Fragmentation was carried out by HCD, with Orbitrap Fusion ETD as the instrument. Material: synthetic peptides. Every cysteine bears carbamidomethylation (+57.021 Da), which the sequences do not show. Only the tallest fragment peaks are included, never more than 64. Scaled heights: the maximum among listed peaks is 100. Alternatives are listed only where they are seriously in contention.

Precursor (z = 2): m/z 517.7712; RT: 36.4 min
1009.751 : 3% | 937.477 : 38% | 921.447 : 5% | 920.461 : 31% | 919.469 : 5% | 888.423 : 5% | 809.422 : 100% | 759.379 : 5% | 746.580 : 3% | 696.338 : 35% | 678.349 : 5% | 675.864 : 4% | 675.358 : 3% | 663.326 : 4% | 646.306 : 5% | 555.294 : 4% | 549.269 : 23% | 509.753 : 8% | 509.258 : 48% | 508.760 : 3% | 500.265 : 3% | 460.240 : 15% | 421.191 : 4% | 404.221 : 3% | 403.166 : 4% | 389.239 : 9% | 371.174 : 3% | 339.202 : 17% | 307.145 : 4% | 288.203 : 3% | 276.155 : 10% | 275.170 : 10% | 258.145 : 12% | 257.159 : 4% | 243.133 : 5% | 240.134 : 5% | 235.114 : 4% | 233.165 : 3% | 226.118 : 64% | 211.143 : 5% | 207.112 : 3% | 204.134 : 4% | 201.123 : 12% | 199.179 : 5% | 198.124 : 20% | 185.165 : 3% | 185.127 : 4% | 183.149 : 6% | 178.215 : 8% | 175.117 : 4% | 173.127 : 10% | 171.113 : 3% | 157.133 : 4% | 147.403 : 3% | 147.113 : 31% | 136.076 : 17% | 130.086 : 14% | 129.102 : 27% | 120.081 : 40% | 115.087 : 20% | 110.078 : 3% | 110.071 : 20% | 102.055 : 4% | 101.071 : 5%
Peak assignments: {"147.113": "y1 +K", "276.155": "y2 +E", "389.239": "y3 +L", "549.269": "y4 +C", "696.338": "y5 +F", "809.422": "y6 +L", "937.477": "y7 +Q", "226.118": "b2 +PQ", "339.202": "b3 +L", "646.306": "b5 +FC", "759.379": "b6 +L", "888.423": "b7 +E", "129.102": "y1-H2O", "130.086": "y1-NH3", "258.145": "y2-H2O", "919.469": "y7-H2O", "920.461": "y7-NH3", "460.240": "y7-H2O^2", "198.124": "a2", "508.760": "precursor-H2O^2", "509.258": "precursor-NH3^2", "243.133": "internal-LE", "403.166": "internal-CLE", "421.191": "internal-LFC", "101.071": "imm(Q)", "102.055": "imm(E)", "120.081": "imm(F)", "509.753": "precursor-NH3^2 M+1"}
Interpretation: PQLFCLEK - firm, 99%
Elemental formula: C47H75N11O13S
Mass error: +1.2 ppm
Share of listed intensity explained: 74%
Bonds covered: 7 of 7
Observed mass: 1033.528 Da